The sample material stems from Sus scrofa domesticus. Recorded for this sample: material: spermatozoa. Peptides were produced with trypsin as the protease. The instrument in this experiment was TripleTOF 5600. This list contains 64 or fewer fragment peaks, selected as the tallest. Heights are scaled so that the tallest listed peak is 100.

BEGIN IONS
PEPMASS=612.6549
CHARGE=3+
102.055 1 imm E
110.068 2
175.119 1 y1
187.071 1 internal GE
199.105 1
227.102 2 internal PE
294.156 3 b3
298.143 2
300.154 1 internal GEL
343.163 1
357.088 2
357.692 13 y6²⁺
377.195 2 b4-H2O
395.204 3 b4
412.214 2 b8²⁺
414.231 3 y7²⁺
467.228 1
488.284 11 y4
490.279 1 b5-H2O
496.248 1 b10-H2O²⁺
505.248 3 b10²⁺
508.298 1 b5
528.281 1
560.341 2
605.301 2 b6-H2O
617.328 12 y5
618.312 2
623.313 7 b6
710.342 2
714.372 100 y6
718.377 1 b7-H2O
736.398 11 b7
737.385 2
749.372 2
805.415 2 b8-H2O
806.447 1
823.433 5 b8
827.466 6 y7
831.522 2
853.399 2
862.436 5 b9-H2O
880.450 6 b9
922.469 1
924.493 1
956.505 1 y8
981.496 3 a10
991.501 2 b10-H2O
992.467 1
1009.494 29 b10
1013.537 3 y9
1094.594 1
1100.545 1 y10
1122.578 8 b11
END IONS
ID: GVHTLDLSGELPEALER (possible, 50%); else GVHTLDLSGEIPEALER (possible, 50%)